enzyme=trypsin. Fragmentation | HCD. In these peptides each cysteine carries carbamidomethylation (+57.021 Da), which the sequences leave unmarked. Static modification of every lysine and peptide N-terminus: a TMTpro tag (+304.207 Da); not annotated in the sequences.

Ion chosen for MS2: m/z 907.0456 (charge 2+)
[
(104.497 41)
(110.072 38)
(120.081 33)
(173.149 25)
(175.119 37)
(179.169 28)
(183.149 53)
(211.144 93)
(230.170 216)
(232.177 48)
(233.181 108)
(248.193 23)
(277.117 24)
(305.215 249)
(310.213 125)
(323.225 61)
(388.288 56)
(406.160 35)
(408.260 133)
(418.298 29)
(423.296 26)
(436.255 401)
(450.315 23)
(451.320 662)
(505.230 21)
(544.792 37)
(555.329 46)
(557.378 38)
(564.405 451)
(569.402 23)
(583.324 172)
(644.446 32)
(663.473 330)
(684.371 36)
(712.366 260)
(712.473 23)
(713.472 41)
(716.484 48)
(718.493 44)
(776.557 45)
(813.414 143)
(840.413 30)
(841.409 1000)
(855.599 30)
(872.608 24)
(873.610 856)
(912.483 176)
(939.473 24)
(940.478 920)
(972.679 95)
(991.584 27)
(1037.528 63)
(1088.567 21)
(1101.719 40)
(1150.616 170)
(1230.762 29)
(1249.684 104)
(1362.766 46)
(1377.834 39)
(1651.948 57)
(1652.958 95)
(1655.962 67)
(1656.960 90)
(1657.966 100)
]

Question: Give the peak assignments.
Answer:
Imm-F: 120.081
int(PI-CO): 183.149
int(PI): 211.144
int(FE): 277.117
cleaved tag: 305.215
int(VPI): 310.213
int(FEE): 406.160
a1: 408.260
int(PIVI): 423.296
b1: 436.255
y1: 451.320
int(FEEV): 505.230
a2: 555.329
y2: 564.405
b2: 583.324
y3: 663.473
a3: 684.371
b3: 712.366
y4: 776.557
a4: 813.414
b4: 841.409
y5: 873.610
a5: 912.483
b5: 940.478
y6: 972.679
b6: 1037.528
y7: 1101.719
b7: 1150.616
y8: 1230.762
b8: 1249.684
b9: 1362.766
y9: 1377.834

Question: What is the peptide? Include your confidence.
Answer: MFEEVPIVIK (prob. 99%)

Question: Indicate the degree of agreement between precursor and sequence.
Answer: m/z calculated: 907.0431. Resulting error: +2.8 ppm.

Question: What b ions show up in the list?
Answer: b1, b2, b3, b4, b5, b6, b7, b8 and b9.